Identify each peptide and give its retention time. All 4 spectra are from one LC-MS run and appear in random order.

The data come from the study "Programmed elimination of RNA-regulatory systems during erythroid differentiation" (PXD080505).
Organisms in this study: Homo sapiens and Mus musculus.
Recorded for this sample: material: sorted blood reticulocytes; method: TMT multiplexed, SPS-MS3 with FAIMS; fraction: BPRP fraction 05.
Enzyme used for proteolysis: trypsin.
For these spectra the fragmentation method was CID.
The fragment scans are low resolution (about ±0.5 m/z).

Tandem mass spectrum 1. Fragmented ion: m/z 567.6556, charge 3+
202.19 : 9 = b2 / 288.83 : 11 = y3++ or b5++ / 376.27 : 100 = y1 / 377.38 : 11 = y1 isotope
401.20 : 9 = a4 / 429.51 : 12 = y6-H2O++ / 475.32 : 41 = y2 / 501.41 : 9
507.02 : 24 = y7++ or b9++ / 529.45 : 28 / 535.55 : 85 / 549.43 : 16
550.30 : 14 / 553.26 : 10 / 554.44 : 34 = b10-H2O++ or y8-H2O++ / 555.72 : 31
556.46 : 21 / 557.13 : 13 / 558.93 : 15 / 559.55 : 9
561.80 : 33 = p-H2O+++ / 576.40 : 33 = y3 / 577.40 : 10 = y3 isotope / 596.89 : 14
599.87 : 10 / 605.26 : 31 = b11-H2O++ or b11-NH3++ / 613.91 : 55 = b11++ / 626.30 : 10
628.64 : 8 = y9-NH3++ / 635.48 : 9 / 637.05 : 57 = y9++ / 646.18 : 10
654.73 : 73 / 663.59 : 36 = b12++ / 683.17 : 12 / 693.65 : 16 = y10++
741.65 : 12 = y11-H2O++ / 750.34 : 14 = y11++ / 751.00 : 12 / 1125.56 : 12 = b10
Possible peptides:
1) SNNIFLHEGLTVK(tmt): 0.99
Retention time: 46.1 min

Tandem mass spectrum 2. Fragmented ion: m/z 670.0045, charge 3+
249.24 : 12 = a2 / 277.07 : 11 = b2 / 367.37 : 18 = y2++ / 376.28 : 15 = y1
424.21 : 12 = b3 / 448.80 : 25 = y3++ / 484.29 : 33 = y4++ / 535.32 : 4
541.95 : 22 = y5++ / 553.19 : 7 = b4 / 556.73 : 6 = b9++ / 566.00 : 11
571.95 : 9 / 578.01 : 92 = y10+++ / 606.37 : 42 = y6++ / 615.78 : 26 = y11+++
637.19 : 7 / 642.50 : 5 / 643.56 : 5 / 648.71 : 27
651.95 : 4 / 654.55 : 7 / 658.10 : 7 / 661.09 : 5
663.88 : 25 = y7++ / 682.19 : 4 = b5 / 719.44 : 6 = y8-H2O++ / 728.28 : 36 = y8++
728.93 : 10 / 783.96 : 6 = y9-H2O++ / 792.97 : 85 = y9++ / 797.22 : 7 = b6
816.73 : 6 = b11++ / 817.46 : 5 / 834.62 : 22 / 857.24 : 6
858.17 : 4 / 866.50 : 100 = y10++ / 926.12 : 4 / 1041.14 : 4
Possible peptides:
1) YLM(ox)EEDEDAYK(tmt)K(tmt): 0.99
Retention time: 17.1 min

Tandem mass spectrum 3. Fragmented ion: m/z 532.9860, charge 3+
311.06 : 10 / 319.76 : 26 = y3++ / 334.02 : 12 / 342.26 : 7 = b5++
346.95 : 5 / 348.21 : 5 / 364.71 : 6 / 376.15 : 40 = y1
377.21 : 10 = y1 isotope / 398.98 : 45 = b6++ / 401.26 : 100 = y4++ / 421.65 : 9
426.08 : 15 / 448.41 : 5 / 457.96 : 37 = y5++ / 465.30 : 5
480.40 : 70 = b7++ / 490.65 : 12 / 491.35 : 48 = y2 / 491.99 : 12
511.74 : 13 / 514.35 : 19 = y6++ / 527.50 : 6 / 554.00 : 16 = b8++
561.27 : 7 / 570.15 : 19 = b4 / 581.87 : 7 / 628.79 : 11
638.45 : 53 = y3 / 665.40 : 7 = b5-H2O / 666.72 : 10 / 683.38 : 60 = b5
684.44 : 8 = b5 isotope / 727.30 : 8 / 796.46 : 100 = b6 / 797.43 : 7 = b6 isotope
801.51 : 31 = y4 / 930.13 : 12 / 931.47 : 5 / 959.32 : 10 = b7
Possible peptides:
1) (tmt)-AIGVLIYM(ox)DK(tmt): 0.99
Retention time: 69.6 min

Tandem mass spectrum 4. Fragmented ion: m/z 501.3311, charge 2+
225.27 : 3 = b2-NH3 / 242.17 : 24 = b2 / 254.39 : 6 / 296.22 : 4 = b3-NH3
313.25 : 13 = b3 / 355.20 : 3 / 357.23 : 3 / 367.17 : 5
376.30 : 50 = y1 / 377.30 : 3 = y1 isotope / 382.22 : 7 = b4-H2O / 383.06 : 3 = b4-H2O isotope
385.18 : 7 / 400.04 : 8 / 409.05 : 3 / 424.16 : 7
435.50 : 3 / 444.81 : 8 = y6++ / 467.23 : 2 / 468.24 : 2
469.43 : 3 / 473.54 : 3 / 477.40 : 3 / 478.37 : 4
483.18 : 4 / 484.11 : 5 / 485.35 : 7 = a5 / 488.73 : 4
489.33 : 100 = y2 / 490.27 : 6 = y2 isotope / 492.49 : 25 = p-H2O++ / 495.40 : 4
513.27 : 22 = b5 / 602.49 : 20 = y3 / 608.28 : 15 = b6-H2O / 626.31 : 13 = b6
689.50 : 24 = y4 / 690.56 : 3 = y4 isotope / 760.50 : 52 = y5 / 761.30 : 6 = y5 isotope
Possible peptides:
1) IQASILK(tmt): 0.99
Retention time: 26.5 min